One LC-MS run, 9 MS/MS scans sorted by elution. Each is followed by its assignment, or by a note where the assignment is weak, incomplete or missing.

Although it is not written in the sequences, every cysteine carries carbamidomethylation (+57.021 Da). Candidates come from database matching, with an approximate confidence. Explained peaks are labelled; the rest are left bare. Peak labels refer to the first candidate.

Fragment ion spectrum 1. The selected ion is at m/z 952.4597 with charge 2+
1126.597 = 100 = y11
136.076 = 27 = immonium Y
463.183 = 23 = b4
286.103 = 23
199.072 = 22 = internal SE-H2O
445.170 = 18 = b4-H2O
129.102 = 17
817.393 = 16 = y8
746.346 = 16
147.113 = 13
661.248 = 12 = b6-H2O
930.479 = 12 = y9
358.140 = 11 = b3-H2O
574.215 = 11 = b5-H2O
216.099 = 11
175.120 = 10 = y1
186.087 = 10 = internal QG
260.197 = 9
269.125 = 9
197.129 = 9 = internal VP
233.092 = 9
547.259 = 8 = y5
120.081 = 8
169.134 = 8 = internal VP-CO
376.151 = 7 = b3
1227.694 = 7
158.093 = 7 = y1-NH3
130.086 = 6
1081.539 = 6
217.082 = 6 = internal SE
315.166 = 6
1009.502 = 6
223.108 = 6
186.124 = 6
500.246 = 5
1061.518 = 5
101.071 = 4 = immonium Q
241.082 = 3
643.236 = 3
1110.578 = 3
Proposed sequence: (pyro)-QTYSESVPVIAAQGSNNR, probability 0.90

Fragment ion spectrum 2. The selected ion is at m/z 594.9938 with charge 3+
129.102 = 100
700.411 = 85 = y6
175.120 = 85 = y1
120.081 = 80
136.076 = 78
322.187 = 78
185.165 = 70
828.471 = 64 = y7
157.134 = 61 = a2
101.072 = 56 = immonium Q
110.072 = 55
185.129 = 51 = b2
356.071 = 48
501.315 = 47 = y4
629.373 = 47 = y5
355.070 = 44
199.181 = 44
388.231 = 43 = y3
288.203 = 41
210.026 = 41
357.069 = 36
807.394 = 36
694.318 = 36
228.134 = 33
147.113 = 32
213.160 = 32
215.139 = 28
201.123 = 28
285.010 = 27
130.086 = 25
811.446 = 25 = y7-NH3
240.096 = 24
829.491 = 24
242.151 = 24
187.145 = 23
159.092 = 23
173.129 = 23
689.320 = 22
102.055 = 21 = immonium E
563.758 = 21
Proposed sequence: ALAEQSEIIQAQLVNR, probability 0.90

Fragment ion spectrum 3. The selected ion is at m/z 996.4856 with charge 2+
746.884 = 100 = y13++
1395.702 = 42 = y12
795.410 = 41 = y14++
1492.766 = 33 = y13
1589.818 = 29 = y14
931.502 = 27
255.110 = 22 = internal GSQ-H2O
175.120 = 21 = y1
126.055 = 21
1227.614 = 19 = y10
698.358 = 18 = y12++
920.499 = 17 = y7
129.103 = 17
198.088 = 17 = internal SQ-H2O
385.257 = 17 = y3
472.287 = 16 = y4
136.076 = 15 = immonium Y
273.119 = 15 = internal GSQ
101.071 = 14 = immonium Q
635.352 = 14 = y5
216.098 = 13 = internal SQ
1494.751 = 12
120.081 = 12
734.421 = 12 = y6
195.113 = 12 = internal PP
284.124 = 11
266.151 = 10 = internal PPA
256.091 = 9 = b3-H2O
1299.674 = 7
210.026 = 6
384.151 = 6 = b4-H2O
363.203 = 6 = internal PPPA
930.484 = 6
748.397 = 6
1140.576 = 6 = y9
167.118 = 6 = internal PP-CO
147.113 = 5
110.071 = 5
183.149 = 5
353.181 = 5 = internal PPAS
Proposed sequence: EGSQPPPASGYWVYSPIR isolated at M+1, probability 0.90

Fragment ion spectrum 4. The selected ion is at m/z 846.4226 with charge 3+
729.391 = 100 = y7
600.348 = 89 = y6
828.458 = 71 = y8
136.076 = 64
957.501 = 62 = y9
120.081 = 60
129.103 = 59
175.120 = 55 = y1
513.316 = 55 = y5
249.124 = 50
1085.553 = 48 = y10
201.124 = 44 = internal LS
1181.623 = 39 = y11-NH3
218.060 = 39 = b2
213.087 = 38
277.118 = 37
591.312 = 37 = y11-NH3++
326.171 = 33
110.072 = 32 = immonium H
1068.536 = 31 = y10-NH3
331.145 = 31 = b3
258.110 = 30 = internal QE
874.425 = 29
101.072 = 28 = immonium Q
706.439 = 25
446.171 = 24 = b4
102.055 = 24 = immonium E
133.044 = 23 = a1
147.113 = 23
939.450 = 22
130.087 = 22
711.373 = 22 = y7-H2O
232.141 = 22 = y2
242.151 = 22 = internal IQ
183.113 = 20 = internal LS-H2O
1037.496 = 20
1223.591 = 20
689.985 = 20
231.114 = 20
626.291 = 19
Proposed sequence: CGLDLNQHELSAIQEVESPAIGR isolated at M+1, probability 0.90

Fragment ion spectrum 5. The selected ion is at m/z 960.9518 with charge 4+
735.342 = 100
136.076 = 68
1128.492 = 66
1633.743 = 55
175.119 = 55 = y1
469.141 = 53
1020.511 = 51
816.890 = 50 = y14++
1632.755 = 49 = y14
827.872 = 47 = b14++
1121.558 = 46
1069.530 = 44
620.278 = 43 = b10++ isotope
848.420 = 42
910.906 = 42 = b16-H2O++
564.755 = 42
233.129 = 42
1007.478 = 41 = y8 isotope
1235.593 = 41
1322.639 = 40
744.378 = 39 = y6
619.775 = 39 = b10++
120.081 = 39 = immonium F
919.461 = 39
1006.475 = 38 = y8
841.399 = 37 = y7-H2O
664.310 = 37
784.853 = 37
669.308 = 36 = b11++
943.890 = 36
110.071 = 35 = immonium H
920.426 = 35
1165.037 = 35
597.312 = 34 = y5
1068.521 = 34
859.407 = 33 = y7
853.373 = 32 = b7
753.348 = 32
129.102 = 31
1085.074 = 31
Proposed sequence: ERSDVEHEQQVTESPSLASVPTADELFDFHIGDR, probability 0.90

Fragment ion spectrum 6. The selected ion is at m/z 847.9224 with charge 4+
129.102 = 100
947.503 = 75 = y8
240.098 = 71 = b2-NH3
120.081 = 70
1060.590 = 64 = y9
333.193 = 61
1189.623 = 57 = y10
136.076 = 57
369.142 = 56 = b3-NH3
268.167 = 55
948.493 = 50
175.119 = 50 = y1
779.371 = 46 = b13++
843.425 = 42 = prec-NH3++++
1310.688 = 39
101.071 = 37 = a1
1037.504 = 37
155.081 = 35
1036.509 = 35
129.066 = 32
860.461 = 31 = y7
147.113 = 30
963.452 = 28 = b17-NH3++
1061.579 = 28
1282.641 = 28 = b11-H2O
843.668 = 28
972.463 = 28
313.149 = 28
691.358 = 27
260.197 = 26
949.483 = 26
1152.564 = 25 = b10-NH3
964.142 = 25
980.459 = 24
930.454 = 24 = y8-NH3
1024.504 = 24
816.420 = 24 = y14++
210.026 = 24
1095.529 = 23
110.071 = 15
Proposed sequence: QQELSALRQDMQEAQGEQKELSAQMELLR isolated at M+1, probability 0.90

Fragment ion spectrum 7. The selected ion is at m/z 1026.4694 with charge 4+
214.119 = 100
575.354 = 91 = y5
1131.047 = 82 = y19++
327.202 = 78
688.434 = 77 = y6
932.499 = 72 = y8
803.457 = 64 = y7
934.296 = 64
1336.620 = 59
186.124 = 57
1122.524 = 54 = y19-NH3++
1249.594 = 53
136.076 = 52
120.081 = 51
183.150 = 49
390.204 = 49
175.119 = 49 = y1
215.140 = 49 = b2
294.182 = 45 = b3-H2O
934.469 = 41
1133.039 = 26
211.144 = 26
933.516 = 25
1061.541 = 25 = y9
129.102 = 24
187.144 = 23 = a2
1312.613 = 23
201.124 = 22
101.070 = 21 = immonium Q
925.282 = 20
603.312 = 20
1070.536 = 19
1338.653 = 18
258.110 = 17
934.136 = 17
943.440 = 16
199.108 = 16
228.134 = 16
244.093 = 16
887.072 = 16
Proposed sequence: LTPLPEDNSMNVDQDGDPSDRMEVQEQEEDISSLIR isolated at M+1, probability 0.60

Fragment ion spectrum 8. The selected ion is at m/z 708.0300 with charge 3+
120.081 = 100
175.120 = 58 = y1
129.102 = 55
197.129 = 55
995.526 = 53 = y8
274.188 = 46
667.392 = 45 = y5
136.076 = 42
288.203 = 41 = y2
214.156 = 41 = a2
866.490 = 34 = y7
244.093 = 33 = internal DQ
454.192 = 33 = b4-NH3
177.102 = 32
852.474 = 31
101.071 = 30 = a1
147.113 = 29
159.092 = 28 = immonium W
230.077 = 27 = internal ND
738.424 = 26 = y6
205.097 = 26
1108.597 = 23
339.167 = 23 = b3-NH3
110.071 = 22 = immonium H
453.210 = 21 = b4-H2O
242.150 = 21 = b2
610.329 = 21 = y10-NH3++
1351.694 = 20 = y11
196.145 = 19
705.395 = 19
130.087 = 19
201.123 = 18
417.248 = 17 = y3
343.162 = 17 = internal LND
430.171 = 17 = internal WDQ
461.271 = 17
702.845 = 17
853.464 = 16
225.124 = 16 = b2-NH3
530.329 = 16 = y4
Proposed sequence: QLNDLWDQIEQAHLELR isolated at M+1, probability 0.90

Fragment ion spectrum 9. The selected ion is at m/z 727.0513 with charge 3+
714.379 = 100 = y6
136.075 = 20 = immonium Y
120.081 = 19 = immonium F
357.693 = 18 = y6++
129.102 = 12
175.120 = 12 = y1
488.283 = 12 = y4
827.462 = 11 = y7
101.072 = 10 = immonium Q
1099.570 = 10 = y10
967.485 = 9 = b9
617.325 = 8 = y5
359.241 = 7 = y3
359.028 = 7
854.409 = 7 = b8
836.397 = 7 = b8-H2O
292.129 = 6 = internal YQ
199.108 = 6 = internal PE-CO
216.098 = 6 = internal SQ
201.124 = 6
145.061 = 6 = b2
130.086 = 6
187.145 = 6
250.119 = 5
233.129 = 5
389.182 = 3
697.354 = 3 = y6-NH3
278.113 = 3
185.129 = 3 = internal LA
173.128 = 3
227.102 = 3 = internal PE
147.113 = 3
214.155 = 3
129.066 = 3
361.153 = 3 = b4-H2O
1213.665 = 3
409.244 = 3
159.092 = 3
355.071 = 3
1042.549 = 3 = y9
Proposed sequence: SGSFYQLALLGSQIPEEALR, probability 0.98

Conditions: The sample was sourced from Homo sapiens. Centrosomes purified from human material in two independent preparations; proteins analysed by nanoLC-MS/MS on a Q Exactive. Conditions of this sample: material: purified centrosomes; extract: centrosome fraction; method: nanoLC-MS/MS, Q Exactive. The digesting enzyme was trypsin. Fragmented by HCD.